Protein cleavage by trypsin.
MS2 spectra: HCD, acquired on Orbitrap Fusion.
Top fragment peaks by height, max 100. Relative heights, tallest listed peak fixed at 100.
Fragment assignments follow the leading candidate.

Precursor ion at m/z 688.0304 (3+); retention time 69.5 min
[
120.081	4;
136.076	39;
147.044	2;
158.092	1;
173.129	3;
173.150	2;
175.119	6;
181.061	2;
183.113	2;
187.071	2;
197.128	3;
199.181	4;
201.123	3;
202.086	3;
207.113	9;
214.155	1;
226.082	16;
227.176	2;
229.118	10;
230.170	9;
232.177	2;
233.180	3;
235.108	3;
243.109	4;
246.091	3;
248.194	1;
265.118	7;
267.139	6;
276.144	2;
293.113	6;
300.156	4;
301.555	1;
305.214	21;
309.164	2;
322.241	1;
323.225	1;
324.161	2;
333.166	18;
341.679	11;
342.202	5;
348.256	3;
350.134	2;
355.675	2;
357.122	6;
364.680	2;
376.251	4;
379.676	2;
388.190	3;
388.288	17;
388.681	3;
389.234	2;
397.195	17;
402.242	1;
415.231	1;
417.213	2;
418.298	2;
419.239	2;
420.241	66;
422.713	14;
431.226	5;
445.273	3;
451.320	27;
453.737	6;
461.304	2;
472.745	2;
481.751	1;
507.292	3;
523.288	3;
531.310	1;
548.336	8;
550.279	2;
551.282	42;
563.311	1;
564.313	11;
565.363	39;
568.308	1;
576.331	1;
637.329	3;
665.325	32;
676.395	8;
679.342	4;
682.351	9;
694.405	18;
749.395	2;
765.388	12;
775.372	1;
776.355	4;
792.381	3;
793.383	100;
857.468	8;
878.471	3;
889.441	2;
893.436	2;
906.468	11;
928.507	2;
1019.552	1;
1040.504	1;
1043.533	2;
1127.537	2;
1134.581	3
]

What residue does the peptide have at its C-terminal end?
Lysine, written K.

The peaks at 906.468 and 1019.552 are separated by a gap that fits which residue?
Measured gap 113.084 versus residue mass 113.084: a match to leucine or isoleucine (L/I).

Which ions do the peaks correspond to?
[(136.076, "imm Y"), (187.071, "int DA"), (199.181, "int IL-CO"), (201.123, "int LD-CO"), (207.113, "int AY-CO"), (227.176, "int IL"), (229.118, "int LD"), (235.108, "int AY"), (243.109, "int NQ"), (246.091, "int MN"), (265.118, "int YE-CO"), (293.113, "int YE"), (300.156, "int LDA"), (305.214, "tag ion"), (342.202, "int ILD"), (350.134, "int DAY"), (420.241, "b1"), (451.320, "y1"), (523.288, "a2"), (548.336, "y2-NH3"), (551.282, "b2"), (565.363, "y2"), (637.329, "a3"), (665.325, "b3"), (676.395, "y3-H2O"), (682.351, "p-NH3+++"), (694.405, "y3"), (765.388, "a4"), (775.372, "b4-H2O"), (776.355, "b4-NH3"), (793.383, "b4"), (857.468, "y4"), (878.471, "a5"), (889.441, "b5-NH3"), (906.468, "b5"), (928.507, "y5"), (1019.552, "b6"), (1043.533, "y6"), (1134.581, "b7")]

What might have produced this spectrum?
  [TMTpro]-DMNQILDAYENK[TMTpro], probability 0.99

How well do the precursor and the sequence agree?
The error is -0.2 ppm, given a calculated m/z of 688.0305.

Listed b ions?
b1, b2, b3, b4, b5, b6 and b7.